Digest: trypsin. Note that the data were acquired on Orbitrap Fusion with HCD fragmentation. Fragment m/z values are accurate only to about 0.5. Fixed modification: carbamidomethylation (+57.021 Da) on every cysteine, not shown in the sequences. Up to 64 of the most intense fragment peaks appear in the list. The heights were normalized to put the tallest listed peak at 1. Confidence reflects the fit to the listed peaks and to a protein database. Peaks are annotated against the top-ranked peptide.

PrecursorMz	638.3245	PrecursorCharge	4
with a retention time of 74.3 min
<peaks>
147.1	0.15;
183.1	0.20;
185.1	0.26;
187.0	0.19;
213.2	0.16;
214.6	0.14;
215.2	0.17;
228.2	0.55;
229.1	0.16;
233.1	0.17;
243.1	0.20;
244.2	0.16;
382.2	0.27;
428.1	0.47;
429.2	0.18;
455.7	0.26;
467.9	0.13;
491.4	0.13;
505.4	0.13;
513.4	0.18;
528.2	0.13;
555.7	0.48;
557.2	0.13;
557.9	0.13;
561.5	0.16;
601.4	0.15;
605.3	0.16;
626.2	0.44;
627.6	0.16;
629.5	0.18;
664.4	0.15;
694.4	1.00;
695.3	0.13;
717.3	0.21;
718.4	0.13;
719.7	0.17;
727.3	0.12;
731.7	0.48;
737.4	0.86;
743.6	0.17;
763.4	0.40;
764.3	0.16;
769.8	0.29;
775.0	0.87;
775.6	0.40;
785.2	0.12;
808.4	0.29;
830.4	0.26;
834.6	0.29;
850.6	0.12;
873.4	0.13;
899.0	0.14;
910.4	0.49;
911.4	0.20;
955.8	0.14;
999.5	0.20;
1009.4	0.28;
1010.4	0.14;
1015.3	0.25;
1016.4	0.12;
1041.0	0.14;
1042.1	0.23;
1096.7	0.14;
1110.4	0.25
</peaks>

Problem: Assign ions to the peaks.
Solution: y1+ (147.1), y6+ (626.2), y7+ (763.4), y7++ (382.2), y8+ (910.4), y8++ (455.7), y9+ (1009.4), y9++ (505.4), y10+ (1110.4), y10++ (555.7), y14++ (785.2), y15++ (834.6), y17++ (955.8), y19++ (1041.0), y19+++ (694.4), y21+++ (775.0), b3+ (228.2), y13++ or a8+ (727.3), y20+++ or b8-H2O+ (737.4), y7+ isotope (764.3), y8+ isotope (911.4), y9+ isotope (1010.4)

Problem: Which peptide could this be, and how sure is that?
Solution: GAVIEGLDKVDEDVTVFHAGTSYK
Certainty: near certain, 99%